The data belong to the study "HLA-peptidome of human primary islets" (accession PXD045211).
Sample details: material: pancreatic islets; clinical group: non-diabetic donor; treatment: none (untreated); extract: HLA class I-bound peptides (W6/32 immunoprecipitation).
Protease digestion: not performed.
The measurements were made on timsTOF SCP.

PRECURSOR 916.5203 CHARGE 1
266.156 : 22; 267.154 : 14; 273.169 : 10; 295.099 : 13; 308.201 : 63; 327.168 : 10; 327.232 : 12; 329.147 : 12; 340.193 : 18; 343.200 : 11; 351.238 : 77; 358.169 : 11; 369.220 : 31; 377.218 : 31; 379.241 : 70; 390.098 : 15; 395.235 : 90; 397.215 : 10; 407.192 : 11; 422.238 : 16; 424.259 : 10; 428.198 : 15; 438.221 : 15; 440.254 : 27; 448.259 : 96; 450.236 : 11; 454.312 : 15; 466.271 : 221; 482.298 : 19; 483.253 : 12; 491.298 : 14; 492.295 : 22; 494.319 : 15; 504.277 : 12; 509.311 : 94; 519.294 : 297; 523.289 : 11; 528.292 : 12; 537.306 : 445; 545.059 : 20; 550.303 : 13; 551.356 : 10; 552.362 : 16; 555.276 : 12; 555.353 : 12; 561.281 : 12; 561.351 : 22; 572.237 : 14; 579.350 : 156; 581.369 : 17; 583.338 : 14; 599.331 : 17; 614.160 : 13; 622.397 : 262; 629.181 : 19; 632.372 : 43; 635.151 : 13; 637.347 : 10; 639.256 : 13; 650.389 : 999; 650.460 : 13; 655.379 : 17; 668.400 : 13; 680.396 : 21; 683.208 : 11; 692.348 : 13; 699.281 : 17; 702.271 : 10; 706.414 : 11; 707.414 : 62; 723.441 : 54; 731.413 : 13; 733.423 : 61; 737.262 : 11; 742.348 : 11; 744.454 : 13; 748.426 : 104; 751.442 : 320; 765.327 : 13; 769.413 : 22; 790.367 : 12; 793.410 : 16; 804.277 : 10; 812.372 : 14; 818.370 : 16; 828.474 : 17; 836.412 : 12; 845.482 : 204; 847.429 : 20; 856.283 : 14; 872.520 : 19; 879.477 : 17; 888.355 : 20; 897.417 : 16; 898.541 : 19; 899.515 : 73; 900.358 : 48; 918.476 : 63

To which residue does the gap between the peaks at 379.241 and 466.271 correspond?
The gap comes to 87.030. The residue that fits is serine (S), residue mass 87.032.

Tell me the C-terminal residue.
Phenylalanine, F.

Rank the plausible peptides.
1. APPLSAITF, 0.99

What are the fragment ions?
[(266.156, "b3+"), (308.201, "internal-PPL"), (351.238, "a4+"), (369.220, "internal-PLSA"), (379.241, "b4+"), (395.235, "internal-PPLS"), (448.259, "b5-H2O+"), (466.271, "b5+"), (482.298, "internal-PLSAI"), (509.311, "a6+"), (519.294, "b6-H2O+"), (537.306, "b6+"), (579.350, "internal-PPLSAI"), (622.397, "a7+"), (632.372, "b7-H2O+"), (650.389, "b7+"), (723.441, "a8+"), (733.423, "b8-H2O+"), (748.426, "y7+"), (751.442, "b8+"), (845.482, "y8+"), (899.515, "precursor-NH3+")]

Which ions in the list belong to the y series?
y7 and y8.

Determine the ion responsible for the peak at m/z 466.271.
Ion: b5+. m/z: 466.271. Corresponds to the first 5 residues (APPLS), charge 1+.

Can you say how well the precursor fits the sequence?
By calculation the m/z is 916.5138, which means an error of +7.0 ppm.

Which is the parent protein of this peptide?
Zinc finger and BTB domain-containing protein 21 (ZBTB21, Q9ULJ3), residues 1031 to 1039.